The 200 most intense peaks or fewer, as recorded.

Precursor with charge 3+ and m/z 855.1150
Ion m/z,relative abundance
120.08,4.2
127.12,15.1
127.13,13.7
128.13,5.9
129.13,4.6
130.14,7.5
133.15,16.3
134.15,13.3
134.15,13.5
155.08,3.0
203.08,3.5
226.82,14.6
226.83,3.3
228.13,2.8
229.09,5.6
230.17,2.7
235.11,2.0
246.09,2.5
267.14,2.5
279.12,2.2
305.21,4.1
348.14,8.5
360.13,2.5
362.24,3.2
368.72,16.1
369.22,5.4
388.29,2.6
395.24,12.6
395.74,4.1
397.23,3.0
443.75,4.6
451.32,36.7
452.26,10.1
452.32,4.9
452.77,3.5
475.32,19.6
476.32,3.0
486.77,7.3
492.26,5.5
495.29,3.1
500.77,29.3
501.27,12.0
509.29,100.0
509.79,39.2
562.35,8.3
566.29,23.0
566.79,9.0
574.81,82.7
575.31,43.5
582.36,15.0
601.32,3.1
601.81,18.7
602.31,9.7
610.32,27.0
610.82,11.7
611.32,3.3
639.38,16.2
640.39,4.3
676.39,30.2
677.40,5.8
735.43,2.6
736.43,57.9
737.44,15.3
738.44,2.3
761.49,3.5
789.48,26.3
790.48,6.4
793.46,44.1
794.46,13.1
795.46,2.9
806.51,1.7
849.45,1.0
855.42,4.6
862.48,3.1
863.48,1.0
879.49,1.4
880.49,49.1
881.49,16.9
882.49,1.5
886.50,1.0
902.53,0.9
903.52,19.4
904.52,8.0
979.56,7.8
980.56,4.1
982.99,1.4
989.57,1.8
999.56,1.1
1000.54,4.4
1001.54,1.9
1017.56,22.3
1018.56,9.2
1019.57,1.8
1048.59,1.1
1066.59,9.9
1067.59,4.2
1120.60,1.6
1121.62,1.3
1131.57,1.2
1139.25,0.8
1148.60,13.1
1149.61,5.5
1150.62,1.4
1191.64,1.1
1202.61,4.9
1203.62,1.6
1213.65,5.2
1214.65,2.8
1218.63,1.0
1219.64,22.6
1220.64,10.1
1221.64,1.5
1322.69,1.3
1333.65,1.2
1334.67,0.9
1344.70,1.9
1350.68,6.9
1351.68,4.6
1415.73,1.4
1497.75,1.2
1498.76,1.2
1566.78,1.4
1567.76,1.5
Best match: [+304.2071]-GISNLNNMAMFSVSGPGMK[+304.2071]
Estimated probability: 99%
Modified residues: a TMTpro tag on the N-terminus and a TMTpro tag on K19 | Chemical formula: C98[13C]14H185N25[15N]4O32S3 | Monoisotopic mass: 2562.3254 Da | Error: -0.9 ppm | Matched intensity: 59% | Backbone bonds with an ion: 18 of 18 | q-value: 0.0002 | Neutral mass: 2562.323 Da | Order not fixed by the main ion series: none
Fragment matches: 736.43 [y4+] | 880.49 [y6+] | 793.46 [y5+] | 451.32 [y1+] | 676.39 [b4+] | 789.48 [b5+] | 1219.64 [b9+] | 1017.56 [b7+] | 475.32 [b2+] | 903.52 [b6+] | 881.49 [y6+ 13C] | 133.15 [tag reporter] | 639.38 [y3+] | 368.72 [y4++] | 737.44 [y4+ 13C] | 127.12 [tag reporter] | 582.36 [y2+] | 127.13 [tag reporter] | 134.15 [tag reporter] | 134.15 [tag reporter] | 1148.60 [b8+] | 794.46 [y5+ 13C] | 1220.64 [b9+ 13C] | 1066.59 [y8+] | 1018.56 [b7+ 13C] | 562.35 [b3+] | 904.52 [b6+ 13C] | 979.56 [y7+] | 130.14 [tag reporter] | 1350.68 [b10+] | 790.48 [b5+ 13C] | 128.13 [tag reporter] | 677.40 [b4+ 13C] | 229.09 [internal NN] | 1149.61 [b8+ 13C] | 369.22 [y4++ 13C] | 1213.65 [y9+] | 452.32 [y1+ 13C] | 1202.61 [b9-NH3+] | 129.13 [tag reporter] | 1351.68 [b10+ 13C] | 1000.54 [b7-NH3+] | 640.39 [y3+ 13C] | 1067.59 [y8+ 13C] | 120.08 [F immonium] | 980.56 [y7+ 13C] | 305.21 [cleaved tag] | 761.49 [a5+] | 203.08 [internal MA] | 362.24 [b1+] | 862.48 [y6-H2O+] | 397.23 [y5++] | 155.08 [internal GP] | 476.32 [b2+ 13C] | 795.46 [y5+ 13C2] | 228.13 [internal NL] | 1214.65 [y9+ 13C] | 360.13 [internal NNM] | 246.09 [internal NM] | 738.44 [y4+ 13C2] | 279.12 [internal MF] | 235.11 [internal FS] | 1344.70 [y10+] | 1001.54 [b7-NH3+ 13C] | 989.57 [a7+] | 1019.57 [b7+ 13C2] | 1120.60 [a8+] | 882.49 [y6+ 13C2] | 1221.64 [b9+ 13C2] | 1567.76 [b12-NH3+] | 1566.78 [b12-H2O+] | 1150.62 [b8+ 13C2] | 1415.73 [y11+] | 1322.69 [a10+] | 1333.65 [b10-NH3+] | 1497.75 [b11+] | 1131.57 [b8-NH3+] | 1498.76 [b11+ 13C] | 1048.59 [y8-H2O+] | 999.56 [b7-H2O+] | 1191.64 [a9+] | 863.48 [y6-H2O+ 13C] | 886.50 [b6-NH3+]

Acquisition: Protease used: trypsin. The experiment used Orbitrap Fusion Lumos as its mass spectrometer.